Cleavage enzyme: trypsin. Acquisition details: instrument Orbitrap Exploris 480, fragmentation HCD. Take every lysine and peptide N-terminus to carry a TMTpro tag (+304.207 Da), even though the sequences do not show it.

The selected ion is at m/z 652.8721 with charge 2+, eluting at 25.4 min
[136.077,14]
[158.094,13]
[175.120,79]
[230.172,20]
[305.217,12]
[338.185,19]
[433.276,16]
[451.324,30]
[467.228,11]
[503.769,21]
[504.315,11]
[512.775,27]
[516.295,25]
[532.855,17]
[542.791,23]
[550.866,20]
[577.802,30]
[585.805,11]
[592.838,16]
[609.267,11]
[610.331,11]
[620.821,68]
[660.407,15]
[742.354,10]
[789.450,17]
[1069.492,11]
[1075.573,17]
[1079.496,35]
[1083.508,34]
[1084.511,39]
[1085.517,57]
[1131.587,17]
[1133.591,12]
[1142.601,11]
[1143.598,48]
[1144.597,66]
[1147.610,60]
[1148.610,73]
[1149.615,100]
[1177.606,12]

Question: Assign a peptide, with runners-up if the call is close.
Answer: QLNENQVR (98%)

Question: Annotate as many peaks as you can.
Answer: y1 175.120; y4 516.295; b4 789.450; b1 433.276; b3 660.407; y1-NH3 158.094; whole tag 305.217; y6-NH3 742.354